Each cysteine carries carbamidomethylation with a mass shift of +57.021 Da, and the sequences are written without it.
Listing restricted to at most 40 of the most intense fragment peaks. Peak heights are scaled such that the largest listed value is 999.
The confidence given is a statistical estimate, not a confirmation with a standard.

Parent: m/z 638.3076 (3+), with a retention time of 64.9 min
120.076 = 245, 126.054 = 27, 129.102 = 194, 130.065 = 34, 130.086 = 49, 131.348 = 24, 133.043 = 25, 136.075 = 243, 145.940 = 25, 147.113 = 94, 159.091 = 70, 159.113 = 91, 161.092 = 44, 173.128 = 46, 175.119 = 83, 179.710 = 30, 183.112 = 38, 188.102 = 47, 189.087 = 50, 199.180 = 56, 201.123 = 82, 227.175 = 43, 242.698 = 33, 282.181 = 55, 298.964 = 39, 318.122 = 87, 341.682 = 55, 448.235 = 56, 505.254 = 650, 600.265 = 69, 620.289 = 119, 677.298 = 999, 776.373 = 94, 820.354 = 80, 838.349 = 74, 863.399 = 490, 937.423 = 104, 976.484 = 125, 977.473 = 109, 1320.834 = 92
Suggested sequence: TSSNEVGYVLSVGDGICR, 99%
PTMs: only the fixed ones; Elemental formula: C79H129N23O30S; Theoretical neutral mass: 1911.8996 Da; Precursor error: +0.7 ppm; Matched intensity: 72%; Bond coverage: 10 of 17; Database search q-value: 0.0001; Source protein: ATP synthase subunit alpha (PF3D7_0217100, O96252); Location: 56-73; Residues whose order the peaks leave open: T1-S2, S3-Y8, I16-C17
Peaks accounted for:
120.076 = 245 ?, 126.054 = 27 ?, 129.102 = 194 ?, 130.065 = 34 ?, 130.086 = 49 ?, 131.348 = 24 ?, 133.043 = 25 Imm-C(cam), 136.075 = 243 Imm-Y, 145.940 = 25 ?, 147.113 = 94 ?, 159.091 = 70 ?, 159.113 = 91 ?, 161.092 = 44 a(2), 173.128 = 46 internal LS-CO, 175.119 = 83 y(1), 179.710 = 30 ?, 183.112 = 38 internal LS-H2O, 188.102 = 47 ?, 189.087 = 50 b(2), 199.180 = 56 ?, 201.123 = 82 internal LS, 227.175 = 43 ?, 242.698 = 33 ?, 282.181 = 55 ?, 298.964 = 39 ?, 318.122 = 87 y(2)-NH3, 341.682 = 55 ?, 448.235 = 56 y(3), 505.254 = 650 y(4), 600.265 = 69 b(6)-H2O, 620.289 = 119 y(5), 677.298 = 999 y(6), 776.373 = 94 y(7), 820.354 = 80 b(8)-H2O, 838.349 = 74 b(8), 863.399 = 490 y(8), 937.423 = 104 b(9), 976.484 = 125 y(9), 977.473 = 109 ?, 1320.834 = 92 ?

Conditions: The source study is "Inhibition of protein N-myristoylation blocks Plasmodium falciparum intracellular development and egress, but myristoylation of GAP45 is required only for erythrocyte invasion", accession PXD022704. Sample species: Plasmodium falciparum 3D7. The sample: strain: 3D7; material: schizont-stage parasites (saponin-lysed infected erythrocytes); treatment: vehicle (DMSO); time: 11 hours labelling, 34 to 45 hours post-invasion; medium: RPMI 1640 with Albumax II; extract: YnMyr-labelled proteins, neutravidin enriched. The peptides come from proteins digested with trypsin. Instrument: Q Exactive.